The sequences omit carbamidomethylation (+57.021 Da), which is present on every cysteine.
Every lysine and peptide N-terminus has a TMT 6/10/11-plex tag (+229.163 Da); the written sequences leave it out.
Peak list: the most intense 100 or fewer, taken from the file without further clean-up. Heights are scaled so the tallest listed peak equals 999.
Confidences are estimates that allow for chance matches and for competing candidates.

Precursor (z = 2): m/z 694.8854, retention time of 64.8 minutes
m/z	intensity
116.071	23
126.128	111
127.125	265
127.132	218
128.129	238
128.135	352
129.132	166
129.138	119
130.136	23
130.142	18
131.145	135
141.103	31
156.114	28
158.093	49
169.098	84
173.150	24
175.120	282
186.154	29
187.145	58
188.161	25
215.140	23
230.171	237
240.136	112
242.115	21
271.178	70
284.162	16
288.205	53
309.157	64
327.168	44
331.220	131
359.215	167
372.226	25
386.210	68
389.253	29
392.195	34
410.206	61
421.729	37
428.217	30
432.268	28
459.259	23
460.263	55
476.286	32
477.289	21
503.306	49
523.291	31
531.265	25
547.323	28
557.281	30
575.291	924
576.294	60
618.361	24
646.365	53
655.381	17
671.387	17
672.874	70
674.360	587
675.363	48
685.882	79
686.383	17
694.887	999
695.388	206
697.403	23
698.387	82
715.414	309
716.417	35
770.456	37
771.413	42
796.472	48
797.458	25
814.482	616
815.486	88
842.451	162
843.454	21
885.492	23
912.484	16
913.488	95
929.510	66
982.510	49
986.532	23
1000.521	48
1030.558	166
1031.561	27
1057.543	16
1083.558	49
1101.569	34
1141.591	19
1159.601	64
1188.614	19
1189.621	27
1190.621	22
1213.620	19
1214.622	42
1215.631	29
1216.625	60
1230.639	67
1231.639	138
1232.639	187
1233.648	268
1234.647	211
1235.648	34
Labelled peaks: y1 +R at 175.120; y2 +I at 288.205; y3 +T at 389.253; y4 +S at 476.286; y5 +A at 547.323; y6 +A at 618.361; y7 +P at 715.414; y8 +V at 814.482; y9 +D at 929.510; y10 +T at 1030.558; b1 +E at 359.215; b2 +T at 460.263; b3 +D at 575.291; b4 +V at 674.360; b5 +P at 771.413; b6 +A at 842.451; b7 +A at 913.488; b8 +S at 1000.521; b9 +T at 1101.569; y1-NH3 at 158.093; y2-NH3 at 271.178; y3-NH3 at 372.226; y4-NH3 at 459.259; y7-H2O at 697.403; y7-NH3 at 698.387; y8-H2O at 796.472; y8-NH3 at 797.458; y9-NH3 at 912.484; b3-H2O at 557.281; b8-H2O at 982.510; b9-H2O at 1083.558; a1 at 331.220; a2 at 432.268; a4 at 646.365; a7 at 885.492; precursor-H2O^2+ at 685.882; precursor^2+ at 694.887; PA-CO internal at 141.103; PA internal at 169.098; TI-CO internal at 187.145; TI internal at 215.140; PAA internal at 240.136; PAAS internal at 327.168; PAAST internal at 428.217; tag ion at 230.171; reporter ion at 126.128; reporter ion at 127.125; reporter ion at 127.132; reporter ion at 128.129; reporter ion at 128.135; reporter ion at 129.132; reporter ion at 129.138; reporter ion at 130.136; reporter ion at 130.142; reporter ion at 131.145; y4 iso1 at 477.289; b3 iso1 at 576.294; b4 iso1 at 675.363; precursor-H2O^2+ iso1 at 686.383; precursor^2+ iso1 at 695.388; y7 iso1 at 716.417; y8 iso1 at 815.486; b6 iso1 at 843.454; y10 iso1 at 1031.561
Shortlist:
#1 ETDVPAASTIR [very high, 99%]
Modifications: only the fixed ones; Elemental formula: C56[13C]4H102N15[15N]O21; Mass error: +3.8 ppm; Matched intensity: 81%; Backbone bonds with an ion: 10 of 10; From protein: Molybdopterin oxidoreductase (Dhaf_3471, B8FQ28); Neutral mass: 1387.756 Da; Order not fixed by the main ion series: none

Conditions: Origin (species): Desulfitobacterium hafniense DCB-2. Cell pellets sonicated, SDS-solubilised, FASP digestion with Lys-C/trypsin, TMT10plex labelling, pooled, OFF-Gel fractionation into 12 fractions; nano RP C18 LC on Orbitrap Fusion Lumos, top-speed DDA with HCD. Peptides were generated by digestion with trypsin. MS/MS on Orbitrap Fusion Lumos, fragmentation by HCD.